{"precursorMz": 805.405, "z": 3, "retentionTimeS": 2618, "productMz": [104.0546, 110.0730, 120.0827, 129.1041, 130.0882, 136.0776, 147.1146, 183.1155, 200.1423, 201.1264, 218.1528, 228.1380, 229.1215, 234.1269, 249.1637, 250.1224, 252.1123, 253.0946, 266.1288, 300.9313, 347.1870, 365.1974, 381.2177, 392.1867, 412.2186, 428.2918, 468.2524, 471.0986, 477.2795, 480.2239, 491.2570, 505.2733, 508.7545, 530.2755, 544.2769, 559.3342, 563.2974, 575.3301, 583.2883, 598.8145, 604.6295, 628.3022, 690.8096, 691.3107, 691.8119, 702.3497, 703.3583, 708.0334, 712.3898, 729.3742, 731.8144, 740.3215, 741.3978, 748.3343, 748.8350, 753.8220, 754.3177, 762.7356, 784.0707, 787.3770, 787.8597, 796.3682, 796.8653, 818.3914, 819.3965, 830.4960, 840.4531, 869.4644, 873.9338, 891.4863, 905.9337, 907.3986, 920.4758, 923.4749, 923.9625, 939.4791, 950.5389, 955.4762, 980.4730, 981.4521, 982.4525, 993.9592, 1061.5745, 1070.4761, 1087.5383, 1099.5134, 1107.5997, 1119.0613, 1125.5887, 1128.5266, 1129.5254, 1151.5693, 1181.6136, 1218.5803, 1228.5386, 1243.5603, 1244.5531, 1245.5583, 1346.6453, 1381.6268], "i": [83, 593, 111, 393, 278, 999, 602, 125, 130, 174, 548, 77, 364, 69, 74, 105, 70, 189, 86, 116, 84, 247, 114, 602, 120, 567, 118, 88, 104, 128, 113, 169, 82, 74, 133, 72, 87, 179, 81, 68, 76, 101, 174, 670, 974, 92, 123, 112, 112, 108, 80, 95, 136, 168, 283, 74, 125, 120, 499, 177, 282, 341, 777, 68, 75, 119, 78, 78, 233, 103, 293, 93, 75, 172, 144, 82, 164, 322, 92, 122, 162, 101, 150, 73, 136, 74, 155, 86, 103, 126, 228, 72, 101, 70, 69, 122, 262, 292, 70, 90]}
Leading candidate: IDYIVHQM[+15.9949]AMAGLDQHM[+15.9949]PLAK (confidence 99%)
Mods: oxidation on M8 and oxidation on M17
Elemental formula: C105H168N28O31S3
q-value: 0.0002
Neutral mass: 2413.193 Da
Residues the ladder does not order: I1-D2, P18-L19
Interpreted peaks:
104.0546	imm(M)
110.0730	imm(H)
129.1041	y1-18
130.0882	y1-17
136.0776	imm(Y)
147.1146	y1
200.1423	y2-18
201.1264	a2
218.1528	y2
229.1215	b2
392.1867	b3
412.2186	y7-17^2
428.2918	y4
477.2795	a4
491.2570	DYIV internal
505.2733	b4
508.7545	b8^2
544.2769	b9^2
563.2974	y10^2
575.3301	y5
598.8145	y11^2
712.3898	y6
741.3978	b6
784.0707	parent-64^3
840.4531	y7
869.4644	b7
873.9338	y16-64^2
905.9337	y16^2
955.4762	y8
993.9592	b17^2
1087.5383	b9
1125.5887	y10
1218.5803	b10
1346.6453	b12
Another precursor seems to contribute: LNHDFYDYASYAK [z=2] - b2 228.1380, b3 365.1974, y3 381.2177, y4 468.2524, b4 480.2239

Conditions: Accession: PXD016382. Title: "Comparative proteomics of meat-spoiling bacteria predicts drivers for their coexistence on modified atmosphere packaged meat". Sample details: material: bacterial cells; medium: meat simulation medium; time: exponential growth phase. enzyme=trypsin. Acquisition details: instrument Q Exactive HF-X, fragmentation HCD.